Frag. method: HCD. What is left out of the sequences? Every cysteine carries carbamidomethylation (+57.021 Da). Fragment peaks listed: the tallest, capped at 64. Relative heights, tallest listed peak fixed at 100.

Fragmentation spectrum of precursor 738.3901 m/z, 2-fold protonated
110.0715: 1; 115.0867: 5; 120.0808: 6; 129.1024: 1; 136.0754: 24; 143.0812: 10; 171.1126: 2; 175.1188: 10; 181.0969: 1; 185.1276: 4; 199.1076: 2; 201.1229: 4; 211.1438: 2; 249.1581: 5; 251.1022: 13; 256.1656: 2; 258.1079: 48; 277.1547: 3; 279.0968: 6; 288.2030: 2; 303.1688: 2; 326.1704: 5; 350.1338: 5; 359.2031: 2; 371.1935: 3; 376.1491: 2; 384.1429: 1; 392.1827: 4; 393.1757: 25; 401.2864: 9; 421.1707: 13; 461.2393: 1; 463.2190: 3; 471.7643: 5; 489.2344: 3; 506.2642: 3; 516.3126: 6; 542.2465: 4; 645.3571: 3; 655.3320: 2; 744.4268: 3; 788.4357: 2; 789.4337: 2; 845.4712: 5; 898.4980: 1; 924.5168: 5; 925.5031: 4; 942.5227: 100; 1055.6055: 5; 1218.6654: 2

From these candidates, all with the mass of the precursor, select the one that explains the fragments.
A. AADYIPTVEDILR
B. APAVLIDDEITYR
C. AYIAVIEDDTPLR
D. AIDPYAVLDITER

The answer is A, AADYIPTVEDILR. b and y ions that find a matching peak: 14 for A, 1 for B, 2 for C and 3 for D.

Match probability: 0.99
Interpreted peaks: {"115.0867": "a2", "136.0754": "immonium Y", "143.0812": "b2", "171.1126": "PT-CO internal", "175.1188": "y1", "181.0969": "PT-H2O internal", "199.1076": "PT internal", "201.1229": "TV internal", "211.1438": "IP internal", "249.1581": "YI-CO internal", "251.1022": "DY-CO internal", "258.1079": "b3", "277.1547": "YI internal", "279.0968": "DY internal", "288.2030": "y2", "350.1338": "ADY internal", "392.1827": "DYI internal", "393.1757": "a4", "401.2864": "y3", "421.1707": "b4", "463.2190": "ADYI internal", "471.7643": "y8^2", "489.2344": "DYIP internal", "516.3126": "y4", "542.2465": "PTVED internal", "645.3571": "y5", "655.3320": "PTVEDI internal", "744.4268": "y6", "845.4712": "y7", "924.5168": "y8-H2O", "925.5031": "y8-NH3", "942.5227": "y8", "1055.6055": "y9", "1218.6654": "y10"}